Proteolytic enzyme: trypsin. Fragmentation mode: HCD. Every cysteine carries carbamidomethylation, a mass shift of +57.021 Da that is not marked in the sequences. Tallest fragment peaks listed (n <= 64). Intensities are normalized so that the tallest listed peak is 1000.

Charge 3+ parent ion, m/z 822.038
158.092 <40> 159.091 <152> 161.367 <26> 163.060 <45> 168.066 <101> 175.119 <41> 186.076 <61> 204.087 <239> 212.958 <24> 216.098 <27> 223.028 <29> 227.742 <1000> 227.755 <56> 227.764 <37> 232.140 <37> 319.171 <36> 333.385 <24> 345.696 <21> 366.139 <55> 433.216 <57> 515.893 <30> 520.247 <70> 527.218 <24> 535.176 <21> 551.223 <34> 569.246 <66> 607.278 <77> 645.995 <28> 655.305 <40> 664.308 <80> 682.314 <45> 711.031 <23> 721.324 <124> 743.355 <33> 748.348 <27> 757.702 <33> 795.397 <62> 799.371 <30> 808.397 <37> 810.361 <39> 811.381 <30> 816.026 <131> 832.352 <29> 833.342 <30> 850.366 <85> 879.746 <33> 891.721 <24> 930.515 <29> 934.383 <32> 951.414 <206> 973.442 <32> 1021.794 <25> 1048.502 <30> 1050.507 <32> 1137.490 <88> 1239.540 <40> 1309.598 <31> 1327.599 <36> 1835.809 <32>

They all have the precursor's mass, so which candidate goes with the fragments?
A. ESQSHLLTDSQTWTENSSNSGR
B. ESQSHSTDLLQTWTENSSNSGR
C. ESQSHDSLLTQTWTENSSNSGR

The answer is A. Matched b and y ion counts: 15 for A, 13 for B and 13 for C.

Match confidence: 99%
Peak labels:
- 175.12: y1
- 232.14: y2
- 319.17: y3
- 433.22: y4
- 520.25: y5
- 607.28: y6
- 721.32: y7
- 850.37: y8
- 951.41: y9
- 1137.49: y10
- 569.25: y10(2+)
- 682.31: b6
- 795.40: b7
- 1327.60: b12
- 664.31: b12(2+)
- 158.09: y1-17
- 832.35: y8-18
- 833.34: y8-17
- 934.38: y9-17
- 551.22: b5-18
- 1309.60: b12-18
- 655.31: b12-18(2+)
- 748.35: b13-18(2+)
- 816.03: parent-18(3+)
- 216.10: int SQ
- 159.09: immonium W